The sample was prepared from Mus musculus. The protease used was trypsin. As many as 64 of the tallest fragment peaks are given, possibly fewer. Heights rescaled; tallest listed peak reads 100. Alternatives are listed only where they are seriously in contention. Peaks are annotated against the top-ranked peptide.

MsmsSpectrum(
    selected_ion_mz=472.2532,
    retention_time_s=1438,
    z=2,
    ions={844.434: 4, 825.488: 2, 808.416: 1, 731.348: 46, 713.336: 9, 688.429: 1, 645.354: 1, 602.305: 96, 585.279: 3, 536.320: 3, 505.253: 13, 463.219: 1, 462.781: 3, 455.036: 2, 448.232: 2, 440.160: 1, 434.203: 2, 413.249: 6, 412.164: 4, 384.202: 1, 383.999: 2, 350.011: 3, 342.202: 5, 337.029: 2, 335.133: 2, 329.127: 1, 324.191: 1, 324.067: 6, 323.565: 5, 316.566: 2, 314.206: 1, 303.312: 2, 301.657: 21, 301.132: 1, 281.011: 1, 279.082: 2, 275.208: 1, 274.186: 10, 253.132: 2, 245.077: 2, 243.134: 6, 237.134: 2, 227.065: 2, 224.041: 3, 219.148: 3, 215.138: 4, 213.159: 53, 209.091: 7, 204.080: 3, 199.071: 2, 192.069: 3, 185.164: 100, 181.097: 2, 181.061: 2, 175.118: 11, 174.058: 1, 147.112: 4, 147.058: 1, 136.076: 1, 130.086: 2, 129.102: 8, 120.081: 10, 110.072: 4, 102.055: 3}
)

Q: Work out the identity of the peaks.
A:
m/z 175.118: y1 +R
m/z 274.186: y2 +V
m/z 448.232: y3 +C(pam)
m/z 505.253: y4 +G
m/z 253.132: y4++
m/z 602.305: y5 +P
m/z 301.657: y5++
m/z 731.348: y6 +E
m/z 844.434: y7 +I
m/z 213.159: b2 +VI
m/z 342.202: b3 +E
m/z 585.279: y5-NH3
m/z 713.336: y6-H2O
m/z 324.191: b3-H2O
m/z 185.164: a2
m/z 314.206: a3
m/z 215.138: internal IE-CO
m/z 243.134: internal IE
m/z 329.127: internal PGC(pam)
m/z 102.055: imm(E)

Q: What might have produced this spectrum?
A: VIEPGC(pam)VR
Reliability: 0.99
Other contenders: none found

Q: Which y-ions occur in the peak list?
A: y1, y2, y3, y4, y5, y6 and y7.

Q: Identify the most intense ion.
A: At m/z 185.164 the ion is a2, which denotes the first 2 residues (VI), charge 1+, minus CO.

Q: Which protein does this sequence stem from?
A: DnaJ homolog subfamily A member 2 (Dnaja2, Q9QYJ0), residues 303 to 310.